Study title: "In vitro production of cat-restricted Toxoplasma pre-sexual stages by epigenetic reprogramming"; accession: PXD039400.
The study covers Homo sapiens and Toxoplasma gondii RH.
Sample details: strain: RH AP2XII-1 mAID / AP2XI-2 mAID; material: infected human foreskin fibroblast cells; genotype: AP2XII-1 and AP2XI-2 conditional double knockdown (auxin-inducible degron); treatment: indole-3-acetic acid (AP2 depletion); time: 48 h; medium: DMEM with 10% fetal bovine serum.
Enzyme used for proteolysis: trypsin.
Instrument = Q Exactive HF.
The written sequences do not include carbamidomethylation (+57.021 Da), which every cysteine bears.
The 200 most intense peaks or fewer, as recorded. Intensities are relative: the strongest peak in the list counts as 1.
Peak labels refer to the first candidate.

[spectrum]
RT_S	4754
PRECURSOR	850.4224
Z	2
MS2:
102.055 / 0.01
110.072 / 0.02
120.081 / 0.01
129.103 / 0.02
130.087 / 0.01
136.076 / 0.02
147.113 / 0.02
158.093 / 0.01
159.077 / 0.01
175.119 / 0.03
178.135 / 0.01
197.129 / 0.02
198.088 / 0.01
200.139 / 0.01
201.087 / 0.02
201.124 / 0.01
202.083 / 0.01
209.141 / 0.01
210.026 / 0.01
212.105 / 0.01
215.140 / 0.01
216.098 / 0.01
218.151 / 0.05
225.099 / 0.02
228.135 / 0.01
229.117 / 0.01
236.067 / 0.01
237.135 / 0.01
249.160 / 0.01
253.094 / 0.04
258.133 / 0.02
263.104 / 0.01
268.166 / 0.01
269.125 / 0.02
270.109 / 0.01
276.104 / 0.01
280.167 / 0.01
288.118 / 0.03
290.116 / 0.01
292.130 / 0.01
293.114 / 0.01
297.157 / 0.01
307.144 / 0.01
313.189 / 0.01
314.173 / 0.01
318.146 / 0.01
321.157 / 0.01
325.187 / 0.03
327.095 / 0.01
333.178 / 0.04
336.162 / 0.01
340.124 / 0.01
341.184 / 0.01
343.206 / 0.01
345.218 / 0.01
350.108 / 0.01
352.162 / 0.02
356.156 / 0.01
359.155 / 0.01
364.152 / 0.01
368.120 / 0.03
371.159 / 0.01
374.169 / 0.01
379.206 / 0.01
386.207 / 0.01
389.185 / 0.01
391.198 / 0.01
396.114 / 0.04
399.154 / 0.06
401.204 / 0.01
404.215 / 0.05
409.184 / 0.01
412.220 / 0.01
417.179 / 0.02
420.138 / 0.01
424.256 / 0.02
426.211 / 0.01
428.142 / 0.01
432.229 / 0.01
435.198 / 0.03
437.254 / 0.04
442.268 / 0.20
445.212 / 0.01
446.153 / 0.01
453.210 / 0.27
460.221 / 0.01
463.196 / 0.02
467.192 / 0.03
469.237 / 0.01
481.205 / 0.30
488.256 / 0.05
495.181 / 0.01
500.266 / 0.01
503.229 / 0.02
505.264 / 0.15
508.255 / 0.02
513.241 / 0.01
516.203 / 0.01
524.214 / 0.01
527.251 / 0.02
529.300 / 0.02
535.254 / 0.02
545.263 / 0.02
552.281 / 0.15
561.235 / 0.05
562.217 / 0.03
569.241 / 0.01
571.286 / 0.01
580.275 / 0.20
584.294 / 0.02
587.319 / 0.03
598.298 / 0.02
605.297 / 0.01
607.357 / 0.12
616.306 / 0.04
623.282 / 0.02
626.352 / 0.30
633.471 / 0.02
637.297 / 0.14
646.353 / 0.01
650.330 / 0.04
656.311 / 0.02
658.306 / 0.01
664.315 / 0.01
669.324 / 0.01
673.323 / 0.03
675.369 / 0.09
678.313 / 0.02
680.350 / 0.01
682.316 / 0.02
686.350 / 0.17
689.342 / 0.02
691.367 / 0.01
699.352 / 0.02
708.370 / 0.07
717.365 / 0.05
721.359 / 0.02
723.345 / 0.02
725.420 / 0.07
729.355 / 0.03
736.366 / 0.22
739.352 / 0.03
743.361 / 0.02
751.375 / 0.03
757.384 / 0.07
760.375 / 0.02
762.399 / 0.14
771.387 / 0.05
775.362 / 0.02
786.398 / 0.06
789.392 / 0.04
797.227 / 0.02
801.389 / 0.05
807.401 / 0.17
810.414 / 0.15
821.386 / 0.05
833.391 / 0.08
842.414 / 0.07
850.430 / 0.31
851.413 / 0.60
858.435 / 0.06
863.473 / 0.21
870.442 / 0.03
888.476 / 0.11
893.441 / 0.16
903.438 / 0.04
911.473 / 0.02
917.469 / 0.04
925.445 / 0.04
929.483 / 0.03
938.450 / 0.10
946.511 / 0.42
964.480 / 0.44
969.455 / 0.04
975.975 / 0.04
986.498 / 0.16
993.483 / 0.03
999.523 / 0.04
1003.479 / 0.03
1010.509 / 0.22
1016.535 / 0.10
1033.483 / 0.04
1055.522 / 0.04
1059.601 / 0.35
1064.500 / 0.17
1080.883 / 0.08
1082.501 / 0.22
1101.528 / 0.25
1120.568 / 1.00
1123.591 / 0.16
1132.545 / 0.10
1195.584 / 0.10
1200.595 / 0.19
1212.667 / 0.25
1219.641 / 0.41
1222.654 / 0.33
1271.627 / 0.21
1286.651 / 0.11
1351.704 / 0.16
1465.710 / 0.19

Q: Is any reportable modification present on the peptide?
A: Negative.

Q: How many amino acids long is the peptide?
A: 17 residues in total.

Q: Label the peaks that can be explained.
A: 147.113 y1 +K, 218.151 y2 +A, 333.178 y3 +D, 404.215 y4 +A, 505.264 y5 +T, 675.369 y7 +GI, 762.399 y8 +S, 893.441 y9 +M, 964.480 y10 +A, 1120.568 y12 +GV, 1219.641 y13 +V, 229.117 b2 +ID, 481.205 b4 +DH, 580.275 b5 +V, 637.297 b6 +G, 736.366 b7 +V, 807.401 b8 +A, 938.450 b9 +M, 513.241 b10++ +S, 1082.501 b11 +G, 1195.584 b12 +I, 598.298 b12++, 129.103 y1-H2O, 130.087 y1-NH3, 200.139 y2-H2O, 386.207 y4-H2O, 552.281 y12-NH3++, 463.196 b4-H2O, 789.392 b8-H2O, 201.124 a2, 453.210 a4, 708.370 a7, 228.135 internal GVA, 270.109 internal TAD-H2O, 276.104 internal MSG, 288.118 internal TAD, 290.116 internal AMS, 352.162 internal DHV, 359.155 internal TADA, 368.120 internal DDH, 389.185 internal VAMS, 401.204 internal ITAD, 409.184 internal DHVG, 467.192 internal DDHV, 110.072 H immonium

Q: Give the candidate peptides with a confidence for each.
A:
#1 IDDHVGVAMSGITADAK (firm)
Probably mixed in: QSAEYLM[Oxidation]QQGLYVR/2 at m/z 851.42, with 175.119 y1, 216.098 b2, 437.254 y3, 607.357 y5, 863.473 y7, 1010.509 y8, 1123.591 y9